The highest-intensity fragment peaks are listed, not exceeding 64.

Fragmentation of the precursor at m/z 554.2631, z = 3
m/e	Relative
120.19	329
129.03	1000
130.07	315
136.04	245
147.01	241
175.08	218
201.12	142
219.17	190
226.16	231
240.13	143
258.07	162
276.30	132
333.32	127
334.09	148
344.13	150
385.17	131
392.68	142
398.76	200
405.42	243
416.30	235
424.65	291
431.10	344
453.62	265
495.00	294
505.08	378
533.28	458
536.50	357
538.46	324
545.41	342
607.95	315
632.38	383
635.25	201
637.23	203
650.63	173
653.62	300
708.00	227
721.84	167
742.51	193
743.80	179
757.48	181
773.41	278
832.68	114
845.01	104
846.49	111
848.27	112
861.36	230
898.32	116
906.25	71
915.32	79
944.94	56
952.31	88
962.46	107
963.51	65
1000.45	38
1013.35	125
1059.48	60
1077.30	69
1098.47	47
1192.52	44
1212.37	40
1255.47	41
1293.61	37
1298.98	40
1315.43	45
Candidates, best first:
  FADLHDTPGRM(ox)QEK (98%)
Mods: oxidation on M11
Elemental formula: C70H109N21O24S
Precursor mass error: -0.0 ppm
Share of listed intensity explained: 35%
Backbone bonds with an ion: 8 of 13
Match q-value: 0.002
Neutral mass: 1659.767 Da
Order taken from the database: P8-E13
Peaks accounted for: y1 (147.01), y7 (861.36), y7++ (431.10), y8 (962.46), y9 (1077.30), y10++ (607.95), y12++ (721.84), y13++ (757.48), b2 (219.17), b3 (334.09), y1-H2O (129.03), y2-H2O (258.07), y4-H2O (533.28), y9-H2O (1059.48), b2-H2O (201.12), y2 or y4++ (276.30), imm F (120.19), y8 13C (963.51)

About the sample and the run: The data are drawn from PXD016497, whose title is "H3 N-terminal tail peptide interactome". The sample material stems from Xenopus laevis. The sample: material: egg extract; extract: biotinylated H3.3 N-terminal tail peptide pull-down, streptavidin beads. Digest: trypsin. These are HCD spectra acquired on Orbitrap Fusion. Fragment m/z values are accurate only to about 0.5.